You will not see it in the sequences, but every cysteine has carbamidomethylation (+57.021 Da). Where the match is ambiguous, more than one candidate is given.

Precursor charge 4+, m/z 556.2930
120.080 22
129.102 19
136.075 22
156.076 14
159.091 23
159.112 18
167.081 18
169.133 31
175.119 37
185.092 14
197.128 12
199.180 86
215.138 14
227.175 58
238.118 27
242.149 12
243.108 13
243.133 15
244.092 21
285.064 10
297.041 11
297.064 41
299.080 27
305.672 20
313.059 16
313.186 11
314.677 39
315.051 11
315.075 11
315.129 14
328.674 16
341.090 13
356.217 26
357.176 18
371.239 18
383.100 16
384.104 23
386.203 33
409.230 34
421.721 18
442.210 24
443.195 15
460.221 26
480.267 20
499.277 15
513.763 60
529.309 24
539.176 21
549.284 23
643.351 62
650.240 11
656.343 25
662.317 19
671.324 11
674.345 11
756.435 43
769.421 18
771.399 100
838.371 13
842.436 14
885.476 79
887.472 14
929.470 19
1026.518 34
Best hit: QALM(+15.99)PVILQDAPSAPGHAPHR 98%
Monoisotopic mass: 2221.1426 Da; Share of listed intensity explained: 36%; Backbone bonds with an ion: 13 of 20; Source protein: Serine/threonine-protein kinase D2 (PRKD2, Q9BZL6); Precursor neutral mass: 2221.143 Da; Stretches of unproven order: Q1-L3, P5-V6, L8-D10, G16-H17, P19-H20
Annotated peaks: 175.12 [y1]; 409.23 [y3]; 480.27 [y4]; 674.35 [y6]; 771.40 [y7]; 386.20 [y7++]; 842.44 [y8]; 421.72 [y8++]; 929.47 [y9]; 1026.52 [y10]; 513.76 [y10++]; 549.28 [y11++]; 313.19 [b3]; 460.22 [b4]; 656.34 [b6]; 769.42 [b7]; 662.32 [y13-NH3++]; 442.21 [b4-H2O]; 443.20 [b4-NH3]; 315.13 [QDA internal]; 357.18 [LQD internal]

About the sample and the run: Species: Homo sapiens. Digestion protease: trypsin. Acquired on Q Exactive HF with HCD.